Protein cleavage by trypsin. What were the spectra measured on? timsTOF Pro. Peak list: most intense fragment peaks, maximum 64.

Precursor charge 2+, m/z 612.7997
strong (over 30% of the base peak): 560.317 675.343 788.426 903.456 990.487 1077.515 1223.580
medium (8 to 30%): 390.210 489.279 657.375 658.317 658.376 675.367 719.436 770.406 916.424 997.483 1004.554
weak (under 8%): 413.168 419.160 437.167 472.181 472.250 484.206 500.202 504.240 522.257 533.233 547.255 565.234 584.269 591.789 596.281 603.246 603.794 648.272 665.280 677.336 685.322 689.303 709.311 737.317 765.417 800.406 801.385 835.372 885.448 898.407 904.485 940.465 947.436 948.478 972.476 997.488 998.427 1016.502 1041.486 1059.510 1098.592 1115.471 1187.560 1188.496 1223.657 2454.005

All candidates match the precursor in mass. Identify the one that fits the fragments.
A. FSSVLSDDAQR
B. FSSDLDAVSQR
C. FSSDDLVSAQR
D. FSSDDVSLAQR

Answer: B
Matches (b and y ions) = 3 for A, 10 for B, 7 for C and 5 for D.

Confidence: 0.99
Fragment annotation:
  390.210 y3
  489.279 y4
  560.317 y5
  675.343 y6
  788.426 y7
  903.456 y8
  990.487 y9
  1077.515 y10
  437.167 b4
  665.280 b6
  472.250 y4-NH3
  658.317 y6-NH3
  885.448 y8-H2O
  972.476 y9-H2O
  1059.510 y10-H2O
  419.160 b4-H2O
  603.794 parent-H2O++